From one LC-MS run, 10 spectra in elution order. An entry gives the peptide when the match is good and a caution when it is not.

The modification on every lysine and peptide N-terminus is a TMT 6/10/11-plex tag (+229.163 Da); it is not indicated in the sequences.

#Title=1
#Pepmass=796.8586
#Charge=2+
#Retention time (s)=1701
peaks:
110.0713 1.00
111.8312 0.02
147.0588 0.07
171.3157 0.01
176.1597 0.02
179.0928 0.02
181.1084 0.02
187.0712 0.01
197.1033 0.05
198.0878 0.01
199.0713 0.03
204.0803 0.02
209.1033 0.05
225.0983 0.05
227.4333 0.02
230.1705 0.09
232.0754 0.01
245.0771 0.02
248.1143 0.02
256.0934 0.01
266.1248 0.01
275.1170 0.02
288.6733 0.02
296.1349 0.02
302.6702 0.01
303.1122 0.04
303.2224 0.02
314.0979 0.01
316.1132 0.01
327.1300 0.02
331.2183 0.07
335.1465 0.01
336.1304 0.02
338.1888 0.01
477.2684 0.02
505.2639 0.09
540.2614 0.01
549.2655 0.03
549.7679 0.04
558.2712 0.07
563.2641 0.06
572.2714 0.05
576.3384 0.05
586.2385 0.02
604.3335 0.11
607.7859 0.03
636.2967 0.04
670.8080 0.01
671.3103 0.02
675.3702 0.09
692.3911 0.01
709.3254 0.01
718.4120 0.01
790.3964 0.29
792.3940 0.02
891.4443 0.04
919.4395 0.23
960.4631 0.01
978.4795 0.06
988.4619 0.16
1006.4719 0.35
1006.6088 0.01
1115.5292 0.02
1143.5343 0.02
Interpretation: not identified

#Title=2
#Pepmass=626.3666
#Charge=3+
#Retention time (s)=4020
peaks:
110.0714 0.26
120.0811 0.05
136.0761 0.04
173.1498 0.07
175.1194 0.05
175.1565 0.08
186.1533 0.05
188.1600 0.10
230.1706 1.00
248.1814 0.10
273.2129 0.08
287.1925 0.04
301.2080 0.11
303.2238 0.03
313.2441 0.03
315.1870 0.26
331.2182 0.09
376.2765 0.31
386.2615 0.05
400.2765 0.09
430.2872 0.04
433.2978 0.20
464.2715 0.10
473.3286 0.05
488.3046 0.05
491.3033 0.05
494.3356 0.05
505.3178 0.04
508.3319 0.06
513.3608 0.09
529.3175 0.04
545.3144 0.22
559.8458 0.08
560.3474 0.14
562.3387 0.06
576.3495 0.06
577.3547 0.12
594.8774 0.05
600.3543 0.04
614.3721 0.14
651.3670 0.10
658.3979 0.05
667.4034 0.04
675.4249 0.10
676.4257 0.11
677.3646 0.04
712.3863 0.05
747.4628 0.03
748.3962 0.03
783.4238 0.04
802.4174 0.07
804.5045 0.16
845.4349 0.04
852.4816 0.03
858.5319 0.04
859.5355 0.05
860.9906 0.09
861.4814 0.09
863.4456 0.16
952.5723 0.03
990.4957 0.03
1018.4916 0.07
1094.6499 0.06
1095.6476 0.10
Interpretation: unknown

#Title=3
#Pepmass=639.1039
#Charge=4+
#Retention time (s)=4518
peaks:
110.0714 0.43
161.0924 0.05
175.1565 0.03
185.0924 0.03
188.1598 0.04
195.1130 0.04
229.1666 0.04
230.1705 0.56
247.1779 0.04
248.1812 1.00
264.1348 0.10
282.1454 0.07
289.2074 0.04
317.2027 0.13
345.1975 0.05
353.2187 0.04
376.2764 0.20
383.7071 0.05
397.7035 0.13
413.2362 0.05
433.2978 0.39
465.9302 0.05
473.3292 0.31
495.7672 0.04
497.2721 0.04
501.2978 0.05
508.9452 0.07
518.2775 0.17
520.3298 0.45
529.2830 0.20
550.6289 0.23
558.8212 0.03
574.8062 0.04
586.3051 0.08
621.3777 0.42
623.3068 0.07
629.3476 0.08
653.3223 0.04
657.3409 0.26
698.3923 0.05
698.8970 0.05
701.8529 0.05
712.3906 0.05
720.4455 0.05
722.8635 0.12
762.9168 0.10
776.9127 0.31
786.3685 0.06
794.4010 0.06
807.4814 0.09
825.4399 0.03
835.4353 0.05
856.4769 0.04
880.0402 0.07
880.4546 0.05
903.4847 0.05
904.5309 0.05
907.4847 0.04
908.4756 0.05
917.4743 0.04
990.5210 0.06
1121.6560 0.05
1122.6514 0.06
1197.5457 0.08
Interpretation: no peptide assigned

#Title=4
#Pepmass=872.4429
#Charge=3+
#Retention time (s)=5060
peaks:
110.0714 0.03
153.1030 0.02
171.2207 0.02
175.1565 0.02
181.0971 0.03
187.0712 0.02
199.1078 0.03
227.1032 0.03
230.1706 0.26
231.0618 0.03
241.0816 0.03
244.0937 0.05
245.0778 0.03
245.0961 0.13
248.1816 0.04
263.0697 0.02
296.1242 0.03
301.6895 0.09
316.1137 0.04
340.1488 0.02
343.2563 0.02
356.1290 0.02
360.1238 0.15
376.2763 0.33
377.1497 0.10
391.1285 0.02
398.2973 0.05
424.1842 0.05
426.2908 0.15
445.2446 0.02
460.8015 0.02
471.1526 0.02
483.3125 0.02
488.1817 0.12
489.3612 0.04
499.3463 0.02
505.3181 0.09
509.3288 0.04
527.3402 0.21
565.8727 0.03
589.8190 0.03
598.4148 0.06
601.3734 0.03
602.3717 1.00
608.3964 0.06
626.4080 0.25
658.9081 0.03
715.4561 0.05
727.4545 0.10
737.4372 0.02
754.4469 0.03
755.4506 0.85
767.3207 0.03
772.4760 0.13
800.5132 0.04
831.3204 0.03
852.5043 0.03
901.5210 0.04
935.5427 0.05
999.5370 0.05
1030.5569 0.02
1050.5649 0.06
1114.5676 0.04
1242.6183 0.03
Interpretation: not identified

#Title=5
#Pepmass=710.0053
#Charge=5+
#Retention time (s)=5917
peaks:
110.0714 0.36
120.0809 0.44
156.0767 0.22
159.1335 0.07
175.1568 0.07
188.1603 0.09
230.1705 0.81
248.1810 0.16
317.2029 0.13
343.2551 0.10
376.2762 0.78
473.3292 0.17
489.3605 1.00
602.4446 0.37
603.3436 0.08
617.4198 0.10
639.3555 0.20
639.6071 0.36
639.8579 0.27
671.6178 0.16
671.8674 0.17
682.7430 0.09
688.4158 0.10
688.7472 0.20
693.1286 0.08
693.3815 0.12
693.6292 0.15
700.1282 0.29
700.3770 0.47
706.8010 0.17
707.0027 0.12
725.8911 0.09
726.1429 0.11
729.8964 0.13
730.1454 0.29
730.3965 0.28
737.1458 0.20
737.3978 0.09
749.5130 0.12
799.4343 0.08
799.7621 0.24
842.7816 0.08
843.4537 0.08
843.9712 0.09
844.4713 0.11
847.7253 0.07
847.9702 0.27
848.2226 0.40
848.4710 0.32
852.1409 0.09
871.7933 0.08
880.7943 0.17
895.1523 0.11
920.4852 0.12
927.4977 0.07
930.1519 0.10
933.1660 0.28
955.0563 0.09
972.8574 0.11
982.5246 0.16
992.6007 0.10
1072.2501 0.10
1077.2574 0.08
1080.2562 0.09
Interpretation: unknown

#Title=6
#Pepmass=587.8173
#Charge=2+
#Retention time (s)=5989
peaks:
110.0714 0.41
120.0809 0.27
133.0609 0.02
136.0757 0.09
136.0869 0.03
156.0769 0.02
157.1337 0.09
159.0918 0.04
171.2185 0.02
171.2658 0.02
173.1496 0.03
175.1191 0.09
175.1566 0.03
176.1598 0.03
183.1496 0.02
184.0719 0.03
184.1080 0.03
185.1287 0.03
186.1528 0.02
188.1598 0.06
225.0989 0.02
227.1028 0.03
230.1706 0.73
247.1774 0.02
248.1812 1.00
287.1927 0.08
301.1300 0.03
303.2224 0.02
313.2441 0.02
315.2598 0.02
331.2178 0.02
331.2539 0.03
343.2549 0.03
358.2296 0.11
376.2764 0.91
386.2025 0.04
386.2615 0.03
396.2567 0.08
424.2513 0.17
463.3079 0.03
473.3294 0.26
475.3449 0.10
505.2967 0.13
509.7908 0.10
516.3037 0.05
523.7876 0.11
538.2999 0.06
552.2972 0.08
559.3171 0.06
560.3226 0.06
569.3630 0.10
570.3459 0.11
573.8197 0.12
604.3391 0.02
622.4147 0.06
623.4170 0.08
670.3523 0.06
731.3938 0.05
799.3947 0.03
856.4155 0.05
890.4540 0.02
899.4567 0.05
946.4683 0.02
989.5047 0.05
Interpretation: no peptide assigned

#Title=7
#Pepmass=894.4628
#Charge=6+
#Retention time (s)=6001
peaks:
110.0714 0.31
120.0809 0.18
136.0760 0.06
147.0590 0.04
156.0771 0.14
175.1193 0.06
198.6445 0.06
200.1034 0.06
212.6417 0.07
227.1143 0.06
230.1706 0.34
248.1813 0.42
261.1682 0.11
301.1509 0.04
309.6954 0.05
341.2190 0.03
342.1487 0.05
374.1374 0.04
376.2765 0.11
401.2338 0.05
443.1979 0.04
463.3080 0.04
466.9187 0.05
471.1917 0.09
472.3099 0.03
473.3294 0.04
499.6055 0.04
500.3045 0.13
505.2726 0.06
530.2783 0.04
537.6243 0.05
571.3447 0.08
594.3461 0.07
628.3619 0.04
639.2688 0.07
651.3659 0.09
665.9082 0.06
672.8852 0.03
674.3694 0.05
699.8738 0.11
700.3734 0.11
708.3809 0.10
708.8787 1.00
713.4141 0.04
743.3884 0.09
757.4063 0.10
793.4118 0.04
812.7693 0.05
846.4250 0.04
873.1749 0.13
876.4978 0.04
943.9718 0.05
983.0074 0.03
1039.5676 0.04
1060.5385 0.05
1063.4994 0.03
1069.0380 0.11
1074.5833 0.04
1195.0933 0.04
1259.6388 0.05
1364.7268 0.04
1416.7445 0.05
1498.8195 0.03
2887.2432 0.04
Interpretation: unidentified

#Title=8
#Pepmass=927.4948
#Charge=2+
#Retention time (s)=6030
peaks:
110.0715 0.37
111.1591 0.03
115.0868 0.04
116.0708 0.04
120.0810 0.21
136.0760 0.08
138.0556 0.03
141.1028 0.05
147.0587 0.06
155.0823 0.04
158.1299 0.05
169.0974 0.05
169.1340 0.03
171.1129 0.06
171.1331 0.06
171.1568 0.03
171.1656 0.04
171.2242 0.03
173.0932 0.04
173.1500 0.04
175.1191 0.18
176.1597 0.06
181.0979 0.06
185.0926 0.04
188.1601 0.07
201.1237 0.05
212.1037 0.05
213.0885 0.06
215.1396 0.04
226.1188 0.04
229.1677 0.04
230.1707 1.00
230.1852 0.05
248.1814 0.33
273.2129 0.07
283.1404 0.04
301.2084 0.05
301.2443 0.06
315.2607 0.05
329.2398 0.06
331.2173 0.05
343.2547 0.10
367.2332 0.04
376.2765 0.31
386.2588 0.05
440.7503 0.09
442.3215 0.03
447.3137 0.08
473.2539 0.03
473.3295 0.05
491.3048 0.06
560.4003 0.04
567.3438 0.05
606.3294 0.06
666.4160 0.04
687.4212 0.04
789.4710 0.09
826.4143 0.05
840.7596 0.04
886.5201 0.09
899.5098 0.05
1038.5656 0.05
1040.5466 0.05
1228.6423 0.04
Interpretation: no confident match

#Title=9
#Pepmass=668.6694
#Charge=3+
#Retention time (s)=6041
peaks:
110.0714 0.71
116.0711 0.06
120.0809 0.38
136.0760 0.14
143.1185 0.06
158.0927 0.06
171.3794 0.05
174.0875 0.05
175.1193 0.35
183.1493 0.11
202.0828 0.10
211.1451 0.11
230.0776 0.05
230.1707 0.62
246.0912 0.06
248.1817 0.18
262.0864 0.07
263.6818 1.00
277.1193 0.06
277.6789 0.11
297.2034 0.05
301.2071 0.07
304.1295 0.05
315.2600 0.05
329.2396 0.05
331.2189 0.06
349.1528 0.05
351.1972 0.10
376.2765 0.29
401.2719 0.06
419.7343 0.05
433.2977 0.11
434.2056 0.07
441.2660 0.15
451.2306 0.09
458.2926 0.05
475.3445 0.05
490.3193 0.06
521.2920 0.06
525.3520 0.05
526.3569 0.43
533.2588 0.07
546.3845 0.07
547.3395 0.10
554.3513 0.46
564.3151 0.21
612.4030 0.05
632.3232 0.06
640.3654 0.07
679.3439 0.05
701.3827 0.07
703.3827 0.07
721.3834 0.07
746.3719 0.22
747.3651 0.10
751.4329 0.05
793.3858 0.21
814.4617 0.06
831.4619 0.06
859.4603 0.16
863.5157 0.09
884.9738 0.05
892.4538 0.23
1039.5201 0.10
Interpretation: unassigned

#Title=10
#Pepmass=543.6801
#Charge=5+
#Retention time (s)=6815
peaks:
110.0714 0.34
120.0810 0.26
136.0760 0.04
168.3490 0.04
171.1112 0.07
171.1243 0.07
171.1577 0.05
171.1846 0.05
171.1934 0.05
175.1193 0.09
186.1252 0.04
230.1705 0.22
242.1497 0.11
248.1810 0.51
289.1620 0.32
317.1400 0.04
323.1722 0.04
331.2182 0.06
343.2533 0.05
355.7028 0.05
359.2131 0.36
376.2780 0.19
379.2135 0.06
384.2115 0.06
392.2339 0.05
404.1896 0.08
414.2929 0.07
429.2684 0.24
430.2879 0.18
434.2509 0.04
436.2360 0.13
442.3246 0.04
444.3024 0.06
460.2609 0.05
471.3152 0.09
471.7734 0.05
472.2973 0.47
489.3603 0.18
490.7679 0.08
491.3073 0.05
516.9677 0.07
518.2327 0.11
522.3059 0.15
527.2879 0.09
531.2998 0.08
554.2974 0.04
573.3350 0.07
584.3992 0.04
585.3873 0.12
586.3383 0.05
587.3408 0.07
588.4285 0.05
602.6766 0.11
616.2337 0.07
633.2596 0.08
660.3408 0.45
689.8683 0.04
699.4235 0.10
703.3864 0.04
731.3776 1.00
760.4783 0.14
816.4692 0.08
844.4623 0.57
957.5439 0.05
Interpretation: no peptide assigned

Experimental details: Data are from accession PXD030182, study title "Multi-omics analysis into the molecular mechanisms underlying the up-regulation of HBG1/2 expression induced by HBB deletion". The sample analysed here came from Homo sapiens. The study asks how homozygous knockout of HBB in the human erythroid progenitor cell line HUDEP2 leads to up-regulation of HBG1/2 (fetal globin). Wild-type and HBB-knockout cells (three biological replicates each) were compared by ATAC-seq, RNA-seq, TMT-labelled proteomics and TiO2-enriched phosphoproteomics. FASP trypsin digestion, 6-plex TMT labelling, HPLC peptide fractionation, TiO2 phosphopeptide enrichment; nano-LC (EASY-nLC 1000) C18 gradient with formic acid/acetonitrile, Orbitrap Exploris 480, DDA top-15 HCD. Sample details: strain: HUDEP2; material: cells; mixed conditions: wild type and HBB knockout. The protease used was trypsin. The spectra were recorded with HCD fragmentation.